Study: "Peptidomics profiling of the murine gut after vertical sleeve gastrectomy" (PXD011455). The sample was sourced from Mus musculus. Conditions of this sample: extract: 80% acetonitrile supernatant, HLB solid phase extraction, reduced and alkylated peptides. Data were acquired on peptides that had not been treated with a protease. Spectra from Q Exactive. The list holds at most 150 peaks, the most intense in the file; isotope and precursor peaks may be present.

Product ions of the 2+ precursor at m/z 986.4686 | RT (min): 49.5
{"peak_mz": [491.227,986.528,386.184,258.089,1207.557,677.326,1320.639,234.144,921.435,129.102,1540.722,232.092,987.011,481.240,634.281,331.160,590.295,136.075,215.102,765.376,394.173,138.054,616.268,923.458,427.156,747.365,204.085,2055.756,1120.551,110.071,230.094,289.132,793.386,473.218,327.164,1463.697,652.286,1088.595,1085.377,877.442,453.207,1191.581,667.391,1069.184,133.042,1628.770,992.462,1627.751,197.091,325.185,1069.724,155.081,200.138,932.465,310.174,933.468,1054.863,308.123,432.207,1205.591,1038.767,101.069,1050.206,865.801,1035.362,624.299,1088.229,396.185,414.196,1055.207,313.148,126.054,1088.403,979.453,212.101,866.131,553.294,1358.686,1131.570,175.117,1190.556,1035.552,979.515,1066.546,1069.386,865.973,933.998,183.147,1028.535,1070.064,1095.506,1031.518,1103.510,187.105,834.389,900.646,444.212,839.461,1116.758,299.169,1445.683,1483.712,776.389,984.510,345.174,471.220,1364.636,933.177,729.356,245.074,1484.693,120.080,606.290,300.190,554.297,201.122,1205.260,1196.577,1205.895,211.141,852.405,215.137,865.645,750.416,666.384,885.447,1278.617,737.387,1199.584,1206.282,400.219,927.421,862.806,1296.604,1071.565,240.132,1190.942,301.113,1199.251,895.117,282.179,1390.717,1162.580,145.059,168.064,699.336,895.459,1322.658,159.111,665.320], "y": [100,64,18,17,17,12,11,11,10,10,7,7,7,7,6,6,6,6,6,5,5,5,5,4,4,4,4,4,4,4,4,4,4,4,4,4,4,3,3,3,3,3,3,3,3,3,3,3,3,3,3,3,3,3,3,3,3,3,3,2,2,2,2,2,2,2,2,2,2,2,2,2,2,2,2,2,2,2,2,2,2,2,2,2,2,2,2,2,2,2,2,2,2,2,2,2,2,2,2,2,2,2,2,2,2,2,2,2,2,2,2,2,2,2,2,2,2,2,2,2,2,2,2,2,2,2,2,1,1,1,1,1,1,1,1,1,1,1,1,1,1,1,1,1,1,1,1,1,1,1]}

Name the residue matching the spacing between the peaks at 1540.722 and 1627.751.
Gap: 87.029 | Match: serine (S) | Residue mass: 87.032

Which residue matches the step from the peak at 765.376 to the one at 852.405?
Measured gap 87.029 versus residue mass 87.032: a match to serine (S).

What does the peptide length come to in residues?
19 residues.

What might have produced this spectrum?
1. SGSLSGYLSQDTVSVPC[+57.0215]KS: 99%

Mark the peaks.
- y2, 234.144
- y3, 394.173
- y4, 491.227
- y5, 590.295
- y6, 677.326
- y7, 776.389
- y8, 877.442
- y9, 992.462
- y11, 1207.557
- y12, 1320.639
- y13, 1483.712
- y14, 1540.722
- y15, 1627.751
- b2, 145.059
- b3, 232.092
- b4, 345.174
- b5, 432.207
- b7, 652.286
- b8, 765.376
- b9, 852.405
- y4-H2O, 473.218
- y10-NH3, 1103.510
- b4-H2O, 327.164
- b5-H2O, 414.196
- b6-H2O, 471.220
- b7-H2O, 634.281
- b8-H2O, 747.365
- b9-H2O, 834.389
- b14-H2O, 1364.636
- b15-H2O, 1463.697
- a7, 624.299
- int VS-CO, 159.111
- int VS, 187.105
- int SL, 201.122
- int PC[+57.0215]-CO, 230.094
- int PC[+57.0215], 258.089
- int C[+57.0215]K, 289.132
- int SGY, 308.123
- int PC[+57.0215]K, 386.184
- imm. Q, 101.069
- imm. C(cam), 133.042
- imm. Y, 136.075

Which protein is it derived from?
Cathepsin D (Ctsd, P18242), residues 144 to 162 (not unique: other genes encoding it, 1).

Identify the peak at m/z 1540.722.
The peak at m/z 1540.722 comes from y14, that is, the last 14 residues (GYLSQDTVSVPCKS), charge 1+.

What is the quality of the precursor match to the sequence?
From the calculated m/z, 986.4700, an error of -1.5 ppm follows.

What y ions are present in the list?
y2, y3, y4, y5, y6, y7, y8, y9, y11, y12, y13, y14 and y15.